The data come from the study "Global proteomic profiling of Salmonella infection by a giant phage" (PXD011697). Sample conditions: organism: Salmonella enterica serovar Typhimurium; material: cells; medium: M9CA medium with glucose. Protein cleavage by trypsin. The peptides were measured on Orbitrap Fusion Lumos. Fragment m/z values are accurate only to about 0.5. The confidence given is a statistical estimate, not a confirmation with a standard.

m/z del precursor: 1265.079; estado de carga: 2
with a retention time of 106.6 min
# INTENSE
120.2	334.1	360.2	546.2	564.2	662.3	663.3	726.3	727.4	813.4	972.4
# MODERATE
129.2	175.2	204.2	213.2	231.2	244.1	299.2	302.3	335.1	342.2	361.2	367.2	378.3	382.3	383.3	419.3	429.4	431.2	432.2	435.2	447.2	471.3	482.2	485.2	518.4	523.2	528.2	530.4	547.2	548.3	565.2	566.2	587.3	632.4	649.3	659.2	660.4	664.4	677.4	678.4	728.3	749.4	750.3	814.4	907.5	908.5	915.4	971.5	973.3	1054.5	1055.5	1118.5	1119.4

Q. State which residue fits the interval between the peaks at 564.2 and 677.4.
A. Observed difference: 113.2. Matching residue: leucine or isoleucine (L/I). Residue mass: 113.1.

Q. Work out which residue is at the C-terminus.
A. That is lysine (K).

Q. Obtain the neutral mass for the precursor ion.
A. Neutral mass: 2528.143 Da; formula: (m/z − 1.00728) × 2.

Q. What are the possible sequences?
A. ETFADIGQTLATYFGTSPM[+15.9949]DYGK
Posterior probability: 99%

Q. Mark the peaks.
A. y2 at 204.2 | y3 at 367.2 | y4 at 482.2 | y6 at 726.3 | y7 at 813.4 | y9 at 971.5 | y10 at 1118.5 | b2 at 231.2 | b3 at 378.3 | b5 at 564.2 | b6 at 677.4 | b2-H2O at 213.2 | b3-H2O at 360.2 | b4-H2O at 431.2 | b5-H2O at 546.2 | b6-H2O at 659.2 | a6 at 649.3 | imm(F) at 120.2 | b3-H2O 13C at 361.2 | b5-H2O 13C at 547.2

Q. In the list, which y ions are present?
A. y2, y3, y4, y6, y7, y9 and y10.